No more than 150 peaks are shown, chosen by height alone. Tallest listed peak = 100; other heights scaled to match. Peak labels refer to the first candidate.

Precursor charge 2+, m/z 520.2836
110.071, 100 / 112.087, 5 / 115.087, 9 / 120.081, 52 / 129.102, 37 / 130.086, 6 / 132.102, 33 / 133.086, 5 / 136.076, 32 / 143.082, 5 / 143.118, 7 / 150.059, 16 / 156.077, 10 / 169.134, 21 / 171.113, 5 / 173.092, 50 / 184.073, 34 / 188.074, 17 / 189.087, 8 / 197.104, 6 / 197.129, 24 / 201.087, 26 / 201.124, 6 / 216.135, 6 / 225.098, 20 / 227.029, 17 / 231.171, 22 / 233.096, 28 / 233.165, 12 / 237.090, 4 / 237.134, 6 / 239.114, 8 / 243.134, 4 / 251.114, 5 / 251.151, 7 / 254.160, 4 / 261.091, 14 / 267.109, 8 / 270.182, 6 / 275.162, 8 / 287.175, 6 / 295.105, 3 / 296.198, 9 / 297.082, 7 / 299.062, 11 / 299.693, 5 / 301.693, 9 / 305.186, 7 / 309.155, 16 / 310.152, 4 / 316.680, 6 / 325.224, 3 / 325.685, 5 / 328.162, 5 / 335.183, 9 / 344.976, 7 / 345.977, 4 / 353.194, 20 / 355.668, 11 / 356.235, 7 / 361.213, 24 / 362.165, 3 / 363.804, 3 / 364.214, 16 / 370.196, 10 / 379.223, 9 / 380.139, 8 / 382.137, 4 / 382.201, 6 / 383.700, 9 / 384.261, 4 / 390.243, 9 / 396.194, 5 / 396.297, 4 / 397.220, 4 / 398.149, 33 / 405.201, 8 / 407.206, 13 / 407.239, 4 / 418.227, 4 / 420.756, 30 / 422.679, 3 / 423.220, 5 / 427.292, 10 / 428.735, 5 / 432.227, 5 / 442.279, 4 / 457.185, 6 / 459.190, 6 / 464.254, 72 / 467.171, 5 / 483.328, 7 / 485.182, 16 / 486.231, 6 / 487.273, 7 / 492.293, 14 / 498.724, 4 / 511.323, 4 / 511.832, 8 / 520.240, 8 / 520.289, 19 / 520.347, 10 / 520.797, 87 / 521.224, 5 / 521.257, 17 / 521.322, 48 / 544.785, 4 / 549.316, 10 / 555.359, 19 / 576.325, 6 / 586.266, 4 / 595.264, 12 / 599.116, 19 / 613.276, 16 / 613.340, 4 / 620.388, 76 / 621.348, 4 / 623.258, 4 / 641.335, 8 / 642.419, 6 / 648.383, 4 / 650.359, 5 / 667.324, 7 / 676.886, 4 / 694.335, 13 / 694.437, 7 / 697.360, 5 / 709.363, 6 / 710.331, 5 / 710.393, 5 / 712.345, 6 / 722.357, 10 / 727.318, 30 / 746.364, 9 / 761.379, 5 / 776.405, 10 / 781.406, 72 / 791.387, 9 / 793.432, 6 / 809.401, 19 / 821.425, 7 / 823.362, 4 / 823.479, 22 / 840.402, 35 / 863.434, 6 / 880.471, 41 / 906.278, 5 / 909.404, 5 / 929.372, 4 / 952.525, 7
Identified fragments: 132.102 (y1), 231.171 (y2), 427.292 (y4), 642.419 (y6), 390.243 (y7++), 261.091 (b2), 398.149 (b3), 485.182 (b4), 613.276 (b5), 710.331 (b6), 355.668 (b6++), 809.401 (b7), 405.201 (b7++), 380.139 (b3-H2O), 467.171 (b4-H2O), 595.264 (b5-H2O), 791.387 (b7-H2O), 396.194 (b7-H2O++), 233.096 (a2), 457.185 (a4), 781.406 (a7), 296.198 (int(PVV)), 325.224 (int(KPV)), 335.183 (int(HSK-H2O)), 353.194 (int(HSK)), 110.071 (Imm-H)
Sequence: MEHSKPVVL
Chance of being right: 0.99
From protein: Nesprin-2 (SYNE2, Q8WXH0) | Protein positions: 5300-5308 | Neutral mass: 1038.553 Da | Residues the ladder does not order: M1-E2

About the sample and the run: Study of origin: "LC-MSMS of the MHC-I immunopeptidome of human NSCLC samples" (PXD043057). This sample is of Homo sapiens origin. Sample conditions: material: lung tumor tissue; clinical group: non-small cell lung carcinoma; extract: MHC class I immunoprecipitation (W6/32), eluted peptides. The analysis was done without digesting the sample with a protease. Measured on orbitrap.